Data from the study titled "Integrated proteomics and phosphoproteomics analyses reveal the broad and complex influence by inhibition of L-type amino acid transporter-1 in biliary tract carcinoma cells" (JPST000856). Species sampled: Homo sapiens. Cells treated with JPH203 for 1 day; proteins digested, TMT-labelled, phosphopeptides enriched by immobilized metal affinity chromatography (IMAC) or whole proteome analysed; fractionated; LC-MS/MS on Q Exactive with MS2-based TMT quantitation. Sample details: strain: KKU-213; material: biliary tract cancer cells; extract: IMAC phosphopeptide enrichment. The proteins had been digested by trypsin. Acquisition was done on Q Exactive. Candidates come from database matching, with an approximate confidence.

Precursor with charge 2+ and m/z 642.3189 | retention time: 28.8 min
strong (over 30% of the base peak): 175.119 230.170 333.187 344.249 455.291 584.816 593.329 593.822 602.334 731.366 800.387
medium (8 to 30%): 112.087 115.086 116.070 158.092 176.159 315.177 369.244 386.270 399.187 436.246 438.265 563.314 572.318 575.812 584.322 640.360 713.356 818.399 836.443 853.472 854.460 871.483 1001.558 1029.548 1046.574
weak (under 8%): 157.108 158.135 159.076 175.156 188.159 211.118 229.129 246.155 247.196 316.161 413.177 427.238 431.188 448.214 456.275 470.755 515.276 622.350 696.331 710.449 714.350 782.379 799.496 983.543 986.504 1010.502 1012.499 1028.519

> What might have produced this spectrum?
(tmt)-RS(ph)PSVDSAR (confidence 98%)

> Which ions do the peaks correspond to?
immonium R-NH3 (112.09), y1-H2O (157.11), y1-NH3 (158.09), SA internal (159.08), y1 (175.12), y2-NH3 (229.13), whole tag (230.17), y2 (246.16), y3-H2O (315.18), y3-NH3 (316.16), y3 (333.19), b1 (386.27), PSVD internal (399.19), b6-H3PO4 2+ (427.24), y4-NH3 (431.19), y4 (448.21), b2-H3PO4 (455.29), b7-H3PO4 2+ (470.76), parent-H3PO4 2+ (593.33), y7-H2O (713.36), y7 (731.37), y8-H3PO4 (800.39), b6-H3PO4 (853.47)

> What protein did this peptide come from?
Splicing regulator ARVCF (ARVCF, O00192), residues 342 to 350.

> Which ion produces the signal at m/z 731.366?
m/z 731.366 is identified as y7, representing the last 7 residues (PSVDSAR), charge 1+.